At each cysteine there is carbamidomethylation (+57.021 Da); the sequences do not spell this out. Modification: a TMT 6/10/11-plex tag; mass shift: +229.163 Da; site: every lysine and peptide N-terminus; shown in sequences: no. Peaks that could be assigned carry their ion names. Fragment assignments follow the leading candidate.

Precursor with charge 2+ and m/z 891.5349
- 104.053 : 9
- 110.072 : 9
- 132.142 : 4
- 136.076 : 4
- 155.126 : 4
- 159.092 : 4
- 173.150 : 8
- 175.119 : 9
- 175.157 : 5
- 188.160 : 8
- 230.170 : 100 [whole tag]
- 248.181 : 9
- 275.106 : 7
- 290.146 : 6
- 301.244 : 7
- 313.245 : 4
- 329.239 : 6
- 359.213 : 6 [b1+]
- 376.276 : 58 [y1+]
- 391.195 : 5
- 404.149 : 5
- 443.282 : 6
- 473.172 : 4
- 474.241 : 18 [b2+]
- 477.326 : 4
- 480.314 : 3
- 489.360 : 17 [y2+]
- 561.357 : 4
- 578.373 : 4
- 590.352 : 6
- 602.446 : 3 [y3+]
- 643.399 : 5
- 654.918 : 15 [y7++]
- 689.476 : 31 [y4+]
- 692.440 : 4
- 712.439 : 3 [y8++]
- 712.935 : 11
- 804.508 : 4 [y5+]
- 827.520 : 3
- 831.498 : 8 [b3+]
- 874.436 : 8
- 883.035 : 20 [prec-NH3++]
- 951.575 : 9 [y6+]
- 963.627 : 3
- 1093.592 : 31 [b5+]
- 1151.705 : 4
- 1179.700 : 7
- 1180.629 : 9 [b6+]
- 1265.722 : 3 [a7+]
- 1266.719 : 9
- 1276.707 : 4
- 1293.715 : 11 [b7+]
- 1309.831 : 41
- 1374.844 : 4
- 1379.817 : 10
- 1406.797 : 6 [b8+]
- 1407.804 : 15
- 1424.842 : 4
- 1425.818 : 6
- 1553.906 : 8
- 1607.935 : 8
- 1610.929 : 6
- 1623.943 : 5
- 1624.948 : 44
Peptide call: EDKFDSIIK (0.99)
Precursor mass error: +0.5 ppm; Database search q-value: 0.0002; Stretches of unproven order: none

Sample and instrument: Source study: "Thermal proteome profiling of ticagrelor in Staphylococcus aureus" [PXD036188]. The biological source of the sample is Staphylococcus aureus. Cells or lysate treated with ticagrelor doses, heated across a temperature range; soluble protein collected, processed by modified SP3, trypsin-digested, TMT-labelled, analysed by shotgun LC-MS/MS on a Q Exactive Orbitrap. Protease used: trypsin. Instrument = Q Exactive.